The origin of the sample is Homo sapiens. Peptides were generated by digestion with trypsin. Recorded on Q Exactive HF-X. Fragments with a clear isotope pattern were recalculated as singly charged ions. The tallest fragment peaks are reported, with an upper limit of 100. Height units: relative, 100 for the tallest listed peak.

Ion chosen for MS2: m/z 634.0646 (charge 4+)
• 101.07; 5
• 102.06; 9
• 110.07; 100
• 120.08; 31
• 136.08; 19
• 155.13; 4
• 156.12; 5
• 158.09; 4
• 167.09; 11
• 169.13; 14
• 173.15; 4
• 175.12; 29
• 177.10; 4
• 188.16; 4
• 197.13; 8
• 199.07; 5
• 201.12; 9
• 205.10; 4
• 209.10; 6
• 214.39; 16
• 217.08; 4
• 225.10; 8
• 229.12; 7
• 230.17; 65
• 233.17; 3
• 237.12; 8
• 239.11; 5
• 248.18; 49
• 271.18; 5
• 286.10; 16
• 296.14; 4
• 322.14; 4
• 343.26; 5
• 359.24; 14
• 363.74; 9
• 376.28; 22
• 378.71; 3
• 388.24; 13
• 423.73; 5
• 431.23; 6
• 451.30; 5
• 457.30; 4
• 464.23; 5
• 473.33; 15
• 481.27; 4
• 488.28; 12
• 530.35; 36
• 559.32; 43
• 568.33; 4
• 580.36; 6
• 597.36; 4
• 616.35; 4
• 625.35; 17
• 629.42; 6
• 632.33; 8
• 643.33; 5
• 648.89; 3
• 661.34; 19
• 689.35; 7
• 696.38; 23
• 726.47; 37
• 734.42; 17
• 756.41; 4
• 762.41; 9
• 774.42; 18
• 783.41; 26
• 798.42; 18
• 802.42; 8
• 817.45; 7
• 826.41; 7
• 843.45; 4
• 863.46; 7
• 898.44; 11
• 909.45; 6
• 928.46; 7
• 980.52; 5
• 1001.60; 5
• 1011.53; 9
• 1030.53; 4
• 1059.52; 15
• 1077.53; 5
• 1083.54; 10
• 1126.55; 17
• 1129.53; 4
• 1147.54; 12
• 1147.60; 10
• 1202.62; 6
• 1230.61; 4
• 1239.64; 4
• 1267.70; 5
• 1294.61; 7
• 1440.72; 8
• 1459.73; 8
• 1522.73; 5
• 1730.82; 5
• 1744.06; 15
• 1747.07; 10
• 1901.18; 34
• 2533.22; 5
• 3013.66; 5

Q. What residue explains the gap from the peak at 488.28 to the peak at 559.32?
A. Observed 71.04, residue mass 71.04, matched to alanine (A).

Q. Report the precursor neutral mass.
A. 2532.229 Da, the result of (m/z minus 1.00728) times 4.

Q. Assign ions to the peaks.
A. 175.12 = y1; 359.24 = y3; 488.28 = y4; 559.32 = y5; 696.38 = y6; 783.41 = y7; 898.44 = y8; 1011.53 = y9; 1126.55 = y10; 1239.64 = y11; 388.24 = b2; 632.33 = b4; 689.35 = b5; 826.41 = b6; 464.23 = b7(2+); 1147.54 = b9; 1294.61 = b10; 1522.73 = b12; 158.09 = y1-NH3; 271.18 = y2-NH3; 568.33 = b4-CH4SO; 625.35 = b5-CH4SO; 762.41 = b6-CH4SO; 863.46 = b7-CH4SO; 909.45 = b7-H2O; 1083.54 = b9-CH4SO; 1129.53 = b9-H2O; 1230.61 = b10-CH4SO; 457.30 = a3; 798.42 = a6; 296.14 = int GHT; 322.14 = int TYG; 102.06 = imm E; 110.07 = imm H; 120.08 = imm F; 136.08 = imm Y; 230.17 = tag ion

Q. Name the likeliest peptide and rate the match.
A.
#1 [+229.1629]-TGPM[+15.9949]GHTYGFIDLDSHAEALR | 99%

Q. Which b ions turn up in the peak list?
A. b2, b4, b5, b6, b7, b9, b10 and b12.

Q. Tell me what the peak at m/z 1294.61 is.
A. The annotation at m/z 1294.61 is b10, which stands for the first 10 residues (TGPMGHTYGF), charge 1+.

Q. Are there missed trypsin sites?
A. Count: 0.